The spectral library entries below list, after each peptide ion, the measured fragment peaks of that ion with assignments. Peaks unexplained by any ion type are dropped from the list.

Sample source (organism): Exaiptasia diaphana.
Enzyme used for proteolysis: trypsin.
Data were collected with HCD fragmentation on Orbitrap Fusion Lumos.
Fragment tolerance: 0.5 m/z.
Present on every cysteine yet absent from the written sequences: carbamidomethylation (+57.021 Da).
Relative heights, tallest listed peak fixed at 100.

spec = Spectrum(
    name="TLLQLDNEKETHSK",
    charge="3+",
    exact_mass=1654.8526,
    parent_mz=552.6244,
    Mz=[129.19, 147.17, 187.22, 197.19, 215.19, 234.22, 371.26, 472.26, 583.37, 601.39, 665.02, 721.64, 729.46, 1087.57, 1200.68],
    h=[45, 19, 100, 9, 34, 13, 9, 13, 9, 18, 22, 51, 10, 10, 12],
    annotation=["y1-18", "y1", "a2", "b2-18", "b2", "y2", "y3", "y4", "y5-18", "y5", "y11^2+", "y12^2+", "y6", "y9", "y10"]
)
Match confidence: confident, 99%

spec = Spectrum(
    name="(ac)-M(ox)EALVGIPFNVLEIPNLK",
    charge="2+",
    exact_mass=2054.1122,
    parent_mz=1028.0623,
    Mz=[120.12, 190.12, 260.24, 319.20, 362.21, 372.22, 390.24, 391.19, 471.34, 472.32, 485.23, 503.32, 504.30, 584.47, 585.41, 602.35, 603.29, 659.38, 660.35, 713.47, 714.44, 826.56, 1039.70, 1283.81, 1284.79, 1453.89, 1454.88, 1552.96],
    h=[3, 18, 4, 34, 4, 5, 100, 17, 46, 11, 6, 53, 12, 15, 5, 20, 6, 17, 5, 7, 3, 6, 3, 39, 27, 9, 8, 3],
    annotation=["immonium F", "b1", "y2", "b2", "a3", "b3-18", "b3", "b3 isotope", "y4", "y4 isotope", "b4-18", "b4", "b4 isotope", "y5", "y5 isotope", "b5", "b5 isotope", "b6", "b6 isotope", "y6", "y6 isotope", "y7", "y9", "y11", "y11 isotope", "y13", "y13 isotope", "y14"]
)
Match confidence: confident, 99%